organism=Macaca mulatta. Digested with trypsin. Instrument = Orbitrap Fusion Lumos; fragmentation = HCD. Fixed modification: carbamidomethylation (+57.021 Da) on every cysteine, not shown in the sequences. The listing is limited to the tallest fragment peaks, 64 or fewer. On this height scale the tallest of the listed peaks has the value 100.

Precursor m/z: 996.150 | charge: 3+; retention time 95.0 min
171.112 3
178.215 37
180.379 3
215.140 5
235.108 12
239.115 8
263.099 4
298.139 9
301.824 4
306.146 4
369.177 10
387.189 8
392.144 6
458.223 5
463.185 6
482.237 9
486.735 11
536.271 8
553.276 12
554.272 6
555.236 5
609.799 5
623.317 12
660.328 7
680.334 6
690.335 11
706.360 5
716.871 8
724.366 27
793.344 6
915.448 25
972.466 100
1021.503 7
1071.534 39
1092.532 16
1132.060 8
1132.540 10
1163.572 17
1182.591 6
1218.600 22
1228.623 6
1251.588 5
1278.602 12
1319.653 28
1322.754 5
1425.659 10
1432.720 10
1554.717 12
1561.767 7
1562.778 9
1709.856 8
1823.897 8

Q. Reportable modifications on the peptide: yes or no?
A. Yes. Modification(s): deamidation on N13.

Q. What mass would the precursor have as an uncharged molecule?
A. 2985.428 Da, found by subtracting 1.00728 from the m/z and multiplying the difference by 3.

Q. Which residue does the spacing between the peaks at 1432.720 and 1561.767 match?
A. A gap of 129.047 fits glutamate (E), residue mass 129.043.

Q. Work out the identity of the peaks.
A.
* 972.466 = y9
* 1071.534 = y10
* 1319.653 = y12
* 724.366 = b7
* 915.448 = y8
* 1218.600 = y11
* 1163.572 = b12
* 1092.532 = b11
* 623.317 = b6
* 1278.602 = b13
* 553.276 = y5
* 1554.717 = b15
* 690.335 = y6
* 486.735 = y9(2+)
* 369.177 = b4-18
* 1432.720 = y13
* 1425.659 = b14
* 298.139 = int(PEA)
* 482.237 = y4
* 1562.778 = y14+i
* 239.115 = int(HT)
* 536.271 = y10(2+)
* 716.871 = y13(2+)
* 1823.897 = y16
* 1132.060 = y21(2+)
* 387.189 = b4
* 660.328 = y12(2+)
* 1021.503 = b10
* 1561.767 = y14
* 463.185 = int(AN(+0.98)FE)
* 392.144 = int(N(+0.98)FE)
* 458.223 = y8(2+)
* 215.140 = int(LT)
* 609.799 = y11(2+)
* 706.360 = b7-18
* 171.112 = b2

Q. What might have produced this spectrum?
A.
1. AVDTVHTPEAAAN(+0.98)FELTFVGPQHAGSYR - 99%

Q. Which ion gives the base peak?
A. The peak at m/z 972.466 belongs to y9, i.e. the last 9 residues (GPQHAGSYR), charge 1+.

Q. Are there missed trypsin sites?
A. No missed sites.

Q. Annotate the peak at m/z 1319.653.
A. The annotation at m/z 1319.653 is y12, which stands for the last 12 residues (TFVGPQHAGSYR), charge 1+.

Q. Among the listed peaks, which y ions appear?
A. y4, y5, y6, y8, y9, y10, y11, y12, y13, y14, y16 and y21.